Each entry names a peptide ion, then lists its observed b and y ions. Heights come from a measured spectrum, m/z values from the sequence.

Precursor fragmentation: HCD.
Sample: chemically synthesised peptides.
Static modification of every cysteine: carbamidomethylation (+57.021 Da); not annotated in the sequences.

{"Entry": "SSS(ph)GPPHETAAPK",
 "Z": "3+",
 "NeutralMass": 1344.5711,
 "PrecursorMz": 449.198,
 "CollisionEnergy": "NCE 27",
 "peaks": [[147.11, 220, "y1"], [175.07, 569, "b2"], [244.17, 859, "y2"], [315.20, 90, "y3"], [377.20, 140, "y7^2+"], [386.24, 50, "y4"], [425.72, 320, "y8^2+"], [474.25, 999, "y9^2+"], [487.29, 220, "y5"], [502.76, 939, "y10^2+"], [586.26, 569, "y11^2+"], [616.33, 300, "y6"], [629.78, 130, "y12^2+"], [753.39, 90, "y7"], [850.44, 659, "y8"]]}

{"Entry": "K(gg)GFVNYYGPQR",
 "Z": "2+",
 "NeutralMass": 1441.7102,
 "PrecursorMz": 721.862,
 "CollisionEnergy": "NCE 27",
 "peaks": [[175.12, 150, "y1"], [300.17, 210, "b2"], [400.23, 150, "y3"], [447.24, 410, "b3"], [457.25, 729, "y4"], [546.30, 430, "b4"], [620.32, 569, "y5"], [660.35, 150, "b5"], [783.38, 390, "y6"], [823.41, 230, "b6"], [897.42, 999, "y7"], [986.47, 240, "b7"], [996.49, 619, "y8"], [1043.49, 50, "b8"], [1143.56, 529, "y9"], [1200.58, 410, "y10"], [1268.61, 70, "b10"]]}

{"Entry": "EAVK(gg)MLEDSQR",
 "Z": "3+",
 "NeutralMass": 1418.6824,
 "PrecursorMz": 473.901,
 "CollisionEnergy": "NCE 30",
 "peaks": [[175.12, 120, "y1"], [201.09, 60, "b2"], [303.18, 60, "y2"], [374.19, 280, "y6^2+"], [390.21, 390, "y3"], [505.24, 709, "y4"], [560.77, 70, "y8^2+"], [610.31, 50, "y9^2+"], [634.28, 999, "y5"], [673.33, 20, "b5"], [747.36, 340, "y6"], [878.40, 140, "y7"]]}

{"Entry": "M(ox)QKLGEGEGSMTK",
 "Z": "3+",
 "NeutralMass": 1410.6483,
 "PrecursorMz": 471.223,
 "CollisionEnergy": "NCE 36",
 "peaks": [[147.11, 500, "y1"], [248.16, 779, "y2"], [276.10, 180, "b2"], [379.20, 290, "y3"], [404.20, 30, "b3"], [466.23, 210, "y4"], [517.28, 20, "b4"], [523.25, 999, "y5"], [568.78, 70, "y11^2+"], [652.30, 170, "y6"], [709.32, 529, "y7"], [838.36, 90, "y8"], [895.38, 260, "y9"], [1008.47, 130, "y10"]]}

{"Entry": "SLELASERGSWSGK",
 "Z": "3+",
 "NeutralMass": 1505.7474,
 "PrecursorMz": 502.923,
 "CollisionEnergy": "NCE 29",
 "peaks": [[147.11, 30, "y1"], [201.12, 160, "b2"], [204.13, 30, "y2"], [291.17, 40, "y3"], [330.17, 50, "b3"], [453.73, 10, "y8^2+"], [477.25, 10, "y4"], [497.24, 90, "y9^2+"], [532.76, 240, "y10^2+"], [589.30, 360, "y11^2+"], [621.30, 10, "y6"], [653.82, 999, "y12^2+"], [710.36, 40, "y13^2+"], [993.47, 20, "y9"], [1064.51, 40, "y10"]]}

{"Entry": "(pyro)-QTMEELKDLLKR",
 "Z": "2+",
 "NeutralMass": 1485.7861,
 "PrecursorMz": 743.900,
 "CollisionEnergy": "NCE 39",
 "peaks": [[175.12, 919, "y1"], [213.09, 70, "b2"], [303.21, 260, "y2"], [344.13, 589, "b3"], [386.76, 100, "y6^2+"], [416.30, 280, "y3"], [443.30, 90, "y7^2+"], [473.17, 420, "b4"], [507.82, 40, "y8^2+"], [529.38, 989, "y4"], [572.34, 60, "y9^2+"], [602.21, 100, "b5"], [637.86, 50, "y10^2+"], [644.41, 979, "y5"], [715.30, 20, "b6"], [772.50, 999, "y6"], [885.59, 739, "y7"], [958.42, 140, "b8"], [1014.63, 470, "y8"], [1071.50, 30, "b9"], [1143.67, 260, "y9"], [1274.71, 20, "y10"]]}

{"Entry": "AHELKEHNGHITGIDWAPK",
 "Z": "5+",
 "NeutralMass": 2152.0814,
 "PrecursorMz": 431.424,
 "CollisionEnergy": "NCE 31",
 "peaks": [[122.59, 40, "y2^2+"], [147.11, 280, "y1"], [209.10, 549, "b2"], [244.17, 999, "y2"], [251.14, 40, "y4^2+"], [315.20, 370, "y3"], [338.15, 240, "b3"], [385.19, 80, "b10^3+"], [423.22, 60, "b7^2+"], [451.23, 100, "b4"], [456.57, 70, "b12^3+"], [475.57, 270, "b13^3+"], [501.28, 110, "y4"], [508.75, 20, "b9^2+"], [551.61, 80, "b15^3+"], [568.29, 30, "y15^3+"], [577.28, 470, "b10^2+"], [616.31, 80, "y5"], [633.82, 120, "b11^2+"], [684.34, 50, "b12^2+"], [712.86, 170, "b13^2+"], [723.37, 30, "y13^2+"], [769.40, 20, "b14^2+"], [826.91, 80, "b15^2+"], [1016.49, 20, "b9"]]}